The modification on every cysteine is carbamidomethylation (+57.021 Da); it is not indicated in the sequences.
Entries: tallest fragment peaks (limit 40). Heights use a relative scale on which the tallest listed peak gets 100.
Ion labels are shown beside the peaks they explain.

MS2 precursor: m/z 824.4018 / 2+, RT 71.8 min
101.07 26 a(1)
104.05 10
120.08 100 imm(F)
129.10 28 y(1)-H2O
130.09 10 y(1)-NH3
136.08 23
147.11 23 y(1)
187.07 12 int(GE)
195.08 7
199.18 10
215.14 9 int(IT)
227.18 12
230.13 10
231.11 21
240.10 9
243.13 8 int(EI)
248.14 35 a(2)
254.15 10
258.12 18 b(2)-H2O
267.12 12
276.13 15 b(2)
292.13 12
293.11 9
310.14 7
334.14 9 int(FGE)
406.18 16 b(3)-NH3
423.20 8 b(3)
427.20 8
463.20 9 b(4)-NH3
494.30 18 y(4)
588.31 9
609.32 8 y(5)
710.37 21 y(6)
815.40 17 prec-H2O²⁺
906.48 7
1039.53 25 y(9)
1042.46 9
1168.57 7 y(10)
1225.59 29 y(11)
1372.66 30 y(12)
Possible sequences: {"QFFGESEITDSFLK": "99%"}
Modifications: none
Elemental formula: C76H110N16O25
Monoisotopic mass: 1646.7828 Da
Precursor error: +3.8 ppm
Share of listed intensity explained: 72%
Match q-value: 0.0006
Order not shown by the fragments: Q1-F2, S6-I8, S11-L13

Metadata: The sample was taken from Actinia fragacea. SDT lysis with sonication (tissues homogenised), FASP with trypsin digestion, C18 desalting; nano-LC-MS/MS on PepMap C18 column, Q Exactive HF, positive mode, data-dependent top-15 acquisition. Recorded for this sample: extract: SDT buffer protein extract, trypsin digest. enzyme=trypsin. Precursors were fragmented using HCD; instrument: Q Exactive HF.